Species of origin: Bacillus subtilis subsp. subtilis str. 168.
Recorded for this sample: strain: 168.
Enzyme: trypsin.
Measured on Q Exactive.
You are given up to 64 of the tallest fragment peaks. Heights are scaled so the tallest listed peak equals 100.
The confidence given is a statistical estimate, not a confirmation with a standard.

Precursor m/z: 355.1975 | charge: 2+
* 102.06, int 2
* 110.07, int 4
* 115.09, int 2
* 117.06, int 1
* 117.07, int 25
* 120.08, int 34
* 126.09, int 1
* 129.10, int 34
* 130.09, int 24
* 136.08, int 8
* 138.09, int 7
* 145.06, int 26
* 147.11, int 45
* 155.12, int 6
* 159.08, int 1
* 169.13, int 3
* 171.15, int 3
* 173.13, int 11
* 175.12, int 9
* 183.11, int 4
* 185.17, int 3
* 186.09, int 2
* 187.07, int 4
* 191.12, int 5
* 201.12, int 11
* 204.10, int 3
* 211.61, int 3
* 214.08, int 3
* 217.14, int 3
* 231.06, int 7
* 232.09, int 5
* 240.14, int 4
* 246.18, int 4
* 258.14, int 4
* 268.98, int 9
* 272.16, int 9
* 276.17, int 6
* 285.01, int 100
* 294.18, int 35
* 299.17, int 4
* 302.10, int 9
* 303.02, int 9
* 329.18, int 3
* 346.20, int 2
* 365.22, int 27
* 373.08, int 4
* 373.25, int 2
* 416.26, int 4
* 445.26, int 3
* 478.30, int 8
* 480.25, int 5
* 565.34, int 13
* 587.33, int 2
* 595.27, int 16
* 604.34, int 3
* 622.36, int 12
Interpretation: SGSLAFK (probable, 95%)
Modified residues: none
Calculated mass: 708.3806 Da
Precursor error: -0.3 ppm
Intensity explained: 59%
Backbone bonds with an ion: 6 of 6
Protein: Chaperone protein HtpG (htpG, P46208)
Protein's organism: Bacillus subtilis
Measured neutral mass: 708.380 Da
Residues the ladder does not order: none
Identified fragments:
117.07  a2+
120.08  immonium F
129.10  y1-H2O+
130.09  y1-NH3+
145.06  b2+
147.11  y1+
173.13  int SL-CO
183.11  int SL-H2O
201.12  int SL
204.10  a3+
214.08  b3-H2O+
232.09  b3+
240.14  int GSL-H2O
258.14  int GSL
272.16  int SLA
276.17  y2-H2O+
294.18  y2+
329.18  int GSLA
346.20  p-H2O++
365.22  y3+
478.30  y4+
565.34  y5+
604.34  y6-H2O+
622.36  y6+